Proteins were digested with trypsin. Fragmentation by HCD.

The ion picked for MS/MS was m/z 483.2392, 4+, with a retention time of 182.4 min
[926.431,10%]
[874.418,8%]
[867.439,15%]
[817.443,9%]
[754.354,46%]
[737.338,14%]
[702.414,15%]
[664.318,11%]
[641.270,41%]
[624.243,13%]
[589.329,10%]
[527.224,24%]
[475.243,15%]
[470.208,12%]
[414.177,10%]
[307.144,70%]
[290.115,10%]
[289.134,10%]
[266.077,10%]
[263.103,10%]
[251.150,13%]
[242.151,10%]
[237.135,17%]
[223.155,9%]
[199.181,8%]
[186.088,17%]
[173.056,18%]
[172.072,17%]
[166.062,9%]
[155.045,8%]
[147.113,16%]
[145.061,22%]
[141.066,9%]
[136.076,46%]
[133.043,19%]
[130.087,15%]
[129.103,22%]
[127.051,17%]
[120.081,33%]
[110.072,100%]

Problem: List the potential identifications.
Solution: DGQVHLFEHILNGYC[Carbamidomethyl]K [99%]

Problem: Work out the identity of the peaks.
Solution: 110.072 immonium H, 120.081 immonium F, 129.103 y1-H2O, 130.087 y1-NH3, 133.043 immonium C(cam), 136.076 immonium Y, 145.061 a2, 147.113 y1, 155.045 b2-H2O, 172.072 int(NG), 173.056 b2, 186.088 int(GQ), 223.155 int(HL-CO), 237.135 int(VH), 251.150 int(HL), 289.134 y2-H2O, 290.115 y2-NH3, 307.144 y2, 414.177 int(FEH), 470.208 y3, 527.224 y4, 624.243 y5-NH3, 641.270 y5, 737.338 y6-NH3, 754.354 y6, 867.439 y7, 926.431 b8

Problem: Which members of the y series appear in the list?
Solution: y1, y2, y3, y4, y5, y6 and y7.

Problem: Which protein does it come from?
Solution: WD repeat-containing protein 43 (WDR43, Q15061), residues 293 to 308.